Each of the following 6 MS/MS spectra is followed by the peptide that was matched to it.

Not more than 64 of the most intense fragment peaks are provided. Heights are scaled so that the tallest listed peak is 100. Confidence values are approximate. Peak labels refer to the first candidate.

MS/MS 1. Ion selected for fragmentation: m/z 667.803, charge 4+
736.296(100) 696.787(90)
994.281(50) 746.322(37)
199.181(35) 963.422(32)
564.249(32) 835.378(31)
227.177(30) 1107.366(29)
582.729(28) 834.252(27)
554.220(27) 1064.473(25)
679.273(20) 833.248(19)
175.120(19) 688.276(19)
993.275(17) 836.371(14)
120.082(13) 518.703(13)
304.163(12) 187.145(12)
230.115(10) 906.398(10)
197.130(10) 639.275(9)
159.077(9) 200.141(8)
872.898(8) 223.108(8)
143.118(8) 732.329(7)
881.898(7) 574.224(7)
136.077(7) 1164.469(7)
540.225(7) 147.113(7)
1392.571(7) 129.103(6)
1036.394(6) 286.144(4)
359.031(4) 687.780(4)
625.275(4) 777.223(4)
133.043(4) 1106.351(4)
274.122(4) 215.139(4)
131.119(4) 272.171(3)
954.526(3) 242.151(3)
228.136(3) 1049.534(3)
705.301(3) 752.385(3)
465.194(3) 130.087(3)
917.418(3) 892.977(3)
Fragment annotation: {"133.043": "immonium C(cam)", "159.077": "b4^3+", "175.120": "y1", "187.145": "int IT-28", "197.130": "int IT-18", "215.139": "int IT", "228.136": "int GAV", "230.115": "int TGA", "242.151": "int AGI", "304.163": "y2", "518.703": "b9^2+", "554.220": "b10^2+", "564.249": "y4", "574.224": "b11-17^2+", "582.729": "b11^2+", "639.275": "b12^2+", "679.273": "y5", "687.780": "b13-18^2+", "688.276": "b13-17^2+", "696.787": "b13^2+", "705.301": "b6", "736.296": "y6", "746.322": "b14^2+", "835.378": "y7", "872.898": "b17-18^2+", "881.898": "b17^2+", "906.398": "y8", "917.418": "b18^2+", "963.422": "y9", "1036.394": "b9", "1064.473": "y10", "1164.469": "b11", "1392.571": "b13"}
Peptide call: AEHHTEGC[+57.0215]NAGIDVITGAVGDMEER
Assignment confidence: 99%

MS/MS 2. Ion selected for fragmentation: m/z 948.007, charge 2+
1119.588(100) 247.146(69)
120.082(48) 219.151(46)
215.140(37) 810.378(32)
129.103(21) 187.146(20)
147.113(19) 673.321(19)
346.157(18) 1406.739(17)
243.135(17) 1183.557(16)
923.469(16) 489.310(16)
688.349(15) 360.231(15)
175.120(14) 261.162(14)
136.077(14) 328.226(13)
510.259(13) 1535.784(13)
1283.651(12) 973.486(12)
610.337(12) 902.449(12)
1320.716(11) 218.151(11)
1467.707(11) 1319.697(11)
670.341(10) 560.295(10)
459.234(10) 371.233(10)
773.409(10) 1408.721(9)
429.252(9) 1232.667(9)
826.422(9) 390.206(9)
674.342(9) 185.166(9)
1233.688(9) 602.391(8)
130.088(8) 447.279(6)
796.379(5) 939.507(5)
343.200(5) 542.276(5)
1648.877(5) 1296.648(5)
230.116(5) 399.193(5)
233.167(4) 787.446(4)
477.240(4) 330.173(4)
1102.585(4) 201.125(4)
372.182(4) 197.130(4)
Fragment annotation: {"120.082": "immonium F", "129.103": "y1-18", "130.088": "y1-17", "136.077": "immonium Y", "147.113": "y1", "197.130": "int PV", "201.125": "y2-17", "215.140": "int LE-28", "218.151": "y2", "219.151": "a2", "233.167": "int FL-28", "243.135": "int LE", "247.146": "b2", "261.162": "int FL", "360.231": "b3", "390.206": "int FLE", "477.240": "int FLES", "510.259": "y4", "560.295": "y9^2+", "610.337": "int PVIHY", "673.321": "y5", "810.378": "y6", "923.469": "y7", "1119.588": "y9", "1232.667": "y10", "1319.697": "y11", "1406.739": "y12", "1535.784": "y13", "1648.877": "y14"}
Peptide call: VFLESSLPVIHYYEAK
Assignment confidence: 99%

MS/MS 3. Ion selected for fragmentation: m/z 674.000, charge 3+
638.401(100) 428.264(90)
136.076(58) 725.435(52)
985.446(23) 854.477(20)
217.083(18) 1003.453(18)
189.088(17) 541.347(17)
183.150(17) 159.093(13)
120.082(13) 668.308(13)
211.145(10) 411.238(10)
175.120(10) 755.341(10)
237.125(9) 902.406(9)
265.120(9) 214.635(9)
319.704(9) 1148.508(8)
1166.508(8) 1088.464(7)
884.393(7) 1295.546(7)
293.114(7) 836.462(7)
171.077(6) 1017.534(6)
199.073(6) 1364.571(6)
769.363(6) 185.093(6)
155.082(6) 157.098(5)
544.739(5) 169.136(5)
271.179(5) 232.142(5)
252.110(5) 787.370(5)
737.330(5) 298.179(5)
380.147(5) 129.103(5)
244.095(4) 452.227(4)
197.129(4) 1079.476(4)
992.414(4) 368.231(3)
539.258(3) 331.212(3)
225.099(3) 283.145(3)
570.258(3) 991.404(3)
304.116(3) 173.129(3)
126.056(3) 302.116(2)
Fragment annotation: {"120.082": "immonium F", "129.103": "int VG-28", "136.076": "immonium Y", "157.098": "int VG", "169.136": "int PV-28", "175.120": "y1", "183.150": "int PL-28", "185.093": "int SP", "189.088": "a2", "197.129": "int PV", "199.073": "b2-18", "211.145": "int PL", "214.635": "y4^2+", "217.083": "b2", "225.099": "int HS", "232.142": "y2", "237.125": "int TY-28", "252.110": "int NH", "265.120": "int TY", "271.179": "y5^2+", "293.114": "int YE", "298.179": "int SPL", "304.116": "b3", "319.704": "y6^2+", "331.212": "y3", "380.147": "int YES", "411.238": "y4-17", "428.264": "y4", "452.227": "int SINH", "541.347": "y5", "638.401": "y6", "668.308": "b6", "725.435": "y7", "737.330": "b7-18", "755.341": "b7", "836.462": "y8-18", "854.477": "y8", "884.393": "b8-18", "902.406": "b8", "985.446": "b9-18", "1003.453": "b9", "1017.534": "y9", "1148.508": "b10-18", "1166.508": "b10", "1364.571": "b12-18"}
Peptide call: SESINHSFTYESPLPVGR
Assignment confidence: 99%

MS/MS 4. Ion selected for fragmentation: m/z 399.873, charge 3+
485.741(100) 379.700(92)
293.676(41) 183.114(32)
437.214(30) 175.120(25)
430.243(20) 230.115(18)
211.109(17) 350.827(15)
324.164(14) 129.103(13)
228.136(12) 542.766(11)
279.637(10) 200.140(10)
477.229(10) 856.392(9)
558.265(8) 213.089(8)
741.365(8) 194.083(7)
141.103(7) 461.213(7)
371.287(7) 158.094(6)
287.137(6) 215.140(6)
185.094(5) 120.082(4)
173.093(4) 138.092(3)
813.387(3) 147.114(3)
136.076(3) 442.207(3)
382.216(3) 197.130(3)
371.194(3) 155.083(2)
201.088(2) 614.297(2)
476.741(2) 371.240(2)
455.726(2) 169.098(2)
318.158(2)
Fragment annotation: {"158.094": "y1-17", "175.120": "y1", "185.094": "int PS", "200.140": "a2", "211.109": "b2-17", "213.089": "int PD", "228.136": "b2", "293.676": "y5^2+", "324.164": "y9^3+", "379.700": "y7^2+", "430.243": "y4", "437.214": "y8^2+", "476.741": "y9-18^2+", "477.229": "y9-17^2+", "485.741": "y9^2+", "542.766": "y10^2+", "741.365": "y7-17", "856.392": "y8-17"}
Peptide call: LNPDGDRPSAR
Assignment confidence: 99%

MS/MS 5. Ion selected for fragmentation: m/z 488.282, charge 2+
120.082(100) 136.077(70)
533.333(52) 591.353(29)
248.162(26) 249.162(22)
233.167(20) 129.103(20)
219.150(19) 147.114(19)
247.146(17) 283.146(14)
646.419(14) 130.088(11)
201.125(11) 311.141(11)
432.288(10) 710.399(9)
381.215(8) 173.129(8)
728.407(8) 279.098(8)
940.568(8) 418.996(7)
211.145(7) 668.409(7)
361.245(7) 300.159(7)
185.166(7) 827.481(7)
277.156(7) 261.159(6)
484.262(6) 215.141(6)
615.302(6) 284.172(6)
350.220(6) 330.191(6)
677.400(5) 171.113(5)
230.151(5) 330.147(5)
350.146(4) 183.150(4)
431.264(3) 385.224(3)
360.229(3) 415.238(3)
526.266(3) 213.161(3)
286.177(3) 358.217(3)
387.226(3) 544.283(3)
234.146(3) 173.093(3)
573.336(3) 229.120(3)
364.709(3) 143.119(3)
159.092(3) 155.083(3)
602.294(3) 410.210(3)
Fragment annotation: {"120.082": "immonium F", "129.103": "y1-18", "130.088": "y1-17", "147.114": "y1", "155.083": "a2", "173.093": "int TA", "215.141": "int IT", "230.151": "y2-18", "248.162": "y2", "286.177": "int ITA", "330.147": "b3", "361.245": "y3", "387.226": "int TAIT", "432.288": "y4", "526.266": "b5-18", "533.333": "y5", "544.283": "b5", "646.419": "y6", "710.399": "b7-18", "728.407": "b7"}
Peptide call: [-17.0265]-QAFITAITK
Assignment confidence: 99%

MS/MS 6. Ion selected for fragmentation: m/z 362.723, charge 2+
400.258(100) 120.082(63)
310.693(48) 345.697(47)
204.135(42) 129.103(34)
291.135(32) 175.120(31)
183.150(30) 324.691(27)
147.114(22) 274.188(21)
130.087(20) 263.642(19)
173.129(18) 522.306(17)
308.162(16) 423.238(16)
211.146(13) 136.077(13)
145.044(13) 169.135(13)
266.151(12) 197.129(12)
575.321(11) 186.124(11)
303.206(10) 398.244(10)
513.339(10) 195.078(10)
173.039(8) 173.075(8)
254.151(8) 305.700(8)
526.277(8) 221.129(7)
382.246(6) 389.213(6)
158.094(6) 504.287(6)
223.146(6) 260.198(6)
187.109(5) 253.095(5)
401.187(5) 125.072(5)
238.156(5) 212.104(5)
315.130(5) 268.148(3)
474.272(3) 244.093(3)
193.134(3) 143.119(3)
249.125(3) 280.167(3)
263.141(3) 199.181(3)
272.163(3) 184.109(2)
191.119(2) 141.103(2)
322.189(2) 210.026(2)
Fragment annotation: {"129.103": "y1-18", "130.087": "y1-17", "147.114": "y1", "184.109": "a2", "186.124": "y2-18", "187.109": "y2-17", "195.078": "b2-17", "204.135": "y2", "212.104": "b2", "254.151": "int PVG", "303.206": "y3", "305.700": "y6^2+", "308.162": "b3-17", "382.246": "y4-18", "400.258": "y4", "504.287": "b5-17", "513.339": "y5"}
Peptide call: NPIPVGK
Assignment confidence: 99%

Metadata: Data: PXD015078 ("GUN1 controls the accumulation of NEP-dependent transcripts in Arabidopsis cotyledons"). The sample derives from Arabidopsis thaliana. Proteolytic enzyme: trypsin. Acquisition was done on Q Exactive.